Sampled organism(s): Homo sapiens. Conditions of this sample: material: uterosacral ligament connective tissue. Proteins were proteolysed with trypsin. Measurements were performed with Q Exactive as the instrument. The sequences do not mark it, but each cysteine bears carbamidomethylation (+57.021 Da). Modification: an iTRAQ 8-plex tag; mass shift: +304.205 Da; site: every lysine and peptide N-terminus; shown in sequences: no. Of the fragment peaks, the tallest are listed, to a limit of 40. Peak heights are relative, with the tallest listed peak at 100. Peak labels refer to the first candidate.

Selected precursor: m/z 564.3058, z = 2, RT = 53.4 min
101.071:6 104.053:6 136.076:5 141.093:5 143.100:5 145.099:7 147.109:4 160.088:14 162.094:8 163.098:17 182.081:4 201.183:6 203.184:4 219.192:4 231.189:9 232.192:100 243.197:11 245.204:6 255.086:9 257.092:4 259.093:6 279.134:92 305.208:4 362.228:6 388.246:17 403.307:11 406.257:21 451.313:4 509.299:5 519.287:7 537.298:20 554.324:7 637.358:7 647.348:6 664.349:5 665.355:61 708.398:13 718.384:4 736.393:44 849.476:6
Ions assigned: 182.081 y1 +Y; 279.134 y2 +P; 406.257 b1 +T; 537.298 b2 +M; 665.355 b3 +Q; 736.393 b4 +A; 849.476 b5 +L; 519.287 b2-H2O; 647.348 b3-H2O; 718.384 b4-H2O; 509.299 a2; 637.358 a3; 708.398 a4; 101.071 Imm-Q; 104.053 Imm-M; 136.076 Imm-Y
Match: TMQALPY
Estimated probability: 99%
Modified residues: only the fixed ones
Elemental formula: C44[13C]7H82N11[15N]O14S
Monoisotopic mass: 1126.5999 Da
Share of listed intensity explained: 53%
Residues whose order the peaks leave open: none